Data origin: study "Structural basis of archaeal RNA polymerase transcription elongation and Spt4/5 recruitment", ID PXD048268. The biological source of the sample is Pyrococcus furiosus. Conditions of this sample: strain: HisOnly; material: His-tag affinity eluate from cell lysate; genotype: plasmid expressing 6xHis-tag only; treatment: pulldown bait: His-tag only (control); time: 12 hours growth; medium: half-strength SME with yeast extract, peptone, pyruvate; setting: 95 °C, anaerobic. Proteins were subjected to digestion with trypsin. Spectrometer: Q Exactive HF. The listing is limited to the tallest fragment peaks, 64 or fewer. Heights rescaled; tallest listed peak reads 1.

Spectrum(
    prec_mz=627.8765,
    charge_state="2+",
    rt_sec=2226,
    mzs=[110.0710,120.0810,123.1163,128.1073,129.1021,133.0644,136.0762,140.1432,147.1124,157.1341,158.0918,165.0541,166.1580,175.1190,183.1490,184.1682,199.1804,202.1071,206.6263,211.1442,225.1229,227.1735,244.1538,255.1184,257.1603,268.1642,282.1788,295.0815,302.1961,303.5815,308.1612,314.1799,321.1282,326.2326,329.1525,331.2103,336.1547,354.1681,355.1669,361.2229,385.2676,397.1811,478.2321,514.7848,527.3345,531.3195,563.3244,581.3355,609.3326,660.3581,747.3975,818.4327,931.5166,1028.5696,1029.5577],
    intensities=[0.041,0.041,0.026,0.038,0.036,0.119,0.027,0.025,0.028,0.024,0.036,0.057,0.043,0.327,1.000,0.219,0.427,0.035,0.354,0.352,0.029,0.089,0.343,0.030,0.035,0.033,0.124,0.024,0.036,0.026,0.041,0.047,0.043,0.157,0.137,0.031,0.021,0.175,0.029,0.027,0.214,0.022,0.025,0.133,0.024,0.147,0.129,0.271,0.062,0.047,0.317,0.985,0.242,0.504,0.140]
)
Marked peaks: 158.0918 [y_1-NH3]; 175.1190 [y_1]; 183.1490 [IP-CO internal]; 199.1804 [a_2]; 211.1442 [IP internal]; 227.1735 [b_2]; 257.1603 [y_2-NH3]; 282.1788 [PIA internal]; 314.1799 [y_3-NH3]; 331.2103 [y_3]; 514.7848 [y_10^2]; 531.3195 [y_5]; 660.3581 [y_6]; 747.3975 [y_7]; 818.4327 [y_8]; 931.5166 [y_9]; 1028.5696 [y_10]
Candidate: IIPIASESLGVR, near certain
PTMs: none | Molecular formula: C56H99N15O17 | Theoretical neutral mass: 1253.7343 Da | Mass error: +3.3 ppm | Intensity explained: 61% | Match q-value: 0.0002 | From protein: UPF0282 protein PF0593 (PF0593, Q8U378) | Residues: 3-14 | Organism: Pyrococcus furiosus | Residues whose order the peaks leave open: S8-L9, G10-V11